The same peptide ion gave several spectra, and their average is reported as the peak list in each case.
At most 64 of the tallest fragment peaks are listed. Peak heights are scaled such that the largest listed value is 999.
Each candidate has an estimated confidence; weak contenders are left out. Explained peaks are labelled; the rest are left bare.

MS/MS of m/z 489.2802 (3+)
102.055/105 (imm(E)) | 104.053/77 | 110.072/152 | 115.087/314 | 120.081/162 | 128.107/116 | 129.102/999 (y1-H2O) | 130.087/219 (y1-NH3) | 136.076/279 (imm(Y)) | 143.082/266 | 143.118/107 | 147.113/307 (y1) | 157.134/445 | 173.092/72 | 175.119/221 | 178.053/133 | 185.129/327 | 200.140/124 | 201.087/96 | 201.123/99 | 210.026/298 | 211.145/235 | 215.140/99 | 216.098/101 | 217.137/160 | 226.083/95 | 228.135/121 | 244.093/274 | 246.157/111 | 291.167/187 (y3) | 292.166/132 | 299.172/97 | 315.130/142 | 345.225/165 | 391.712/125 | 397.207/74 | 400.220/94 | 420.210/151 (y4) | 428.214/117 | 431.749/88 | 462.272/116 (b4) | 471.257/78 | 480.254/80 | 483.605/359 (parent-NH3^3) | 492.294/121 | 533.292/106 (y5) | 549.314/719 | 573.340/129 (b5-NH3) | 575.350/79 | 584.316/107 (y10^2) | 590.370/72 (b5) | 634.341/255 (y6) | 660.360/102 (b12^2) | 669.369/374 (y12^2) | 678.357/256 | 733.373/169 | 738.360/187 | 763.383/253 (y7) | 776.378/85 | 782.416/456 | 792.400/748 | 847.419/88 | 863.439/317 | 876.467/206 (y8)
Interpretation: KGIYKLETIEGSK, 75%; alternatively KGIYKLETLEGSK, 20%

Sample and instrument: Material from Escherichia coli was analysed. Which fragmentation method? HCD.